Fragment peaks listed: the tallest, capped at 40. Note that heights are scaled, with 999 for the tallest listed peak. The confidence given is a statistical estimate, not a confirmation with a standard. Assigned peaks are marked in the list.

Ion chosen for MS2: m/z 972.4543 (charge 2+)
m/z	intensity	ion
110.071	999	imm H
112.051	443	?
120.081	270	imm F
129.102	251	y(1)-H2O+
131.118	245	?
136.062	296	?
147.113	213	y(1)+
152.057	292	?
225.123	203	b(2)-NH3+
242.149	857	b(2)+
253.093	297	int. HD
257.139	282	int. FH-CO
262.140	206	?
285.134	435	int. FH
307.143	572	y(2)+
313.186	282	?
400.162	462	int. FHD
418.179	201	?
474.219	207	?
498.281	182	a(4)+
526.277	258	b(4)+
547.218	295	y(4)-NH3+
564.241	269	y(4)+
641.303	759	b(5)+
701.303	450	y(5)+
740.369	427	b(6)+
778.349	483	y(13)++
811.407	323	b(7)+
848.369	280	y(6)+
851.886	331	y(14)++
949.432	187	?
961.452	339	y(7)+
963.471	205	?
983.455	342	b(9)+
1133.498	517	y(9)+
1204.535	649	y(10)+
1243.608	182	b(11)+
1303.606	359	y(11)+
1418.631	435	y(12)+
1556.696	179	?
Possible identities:
1. LQFHDVAGDIFHQQ[Deamidated]C[Carbamidomethyl]K (prob. 80%)
2. LQFHDVAGDIFHQ[Deamidated]QC[Carbamidomethyl]K (prob. 20%)
The fragments leave the site open.
Protein: Glucose-6-phosphate 1-dehydrogenase (G6PD, P11413)

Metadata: Biological source: Homo sapiens. These are HCD spectra.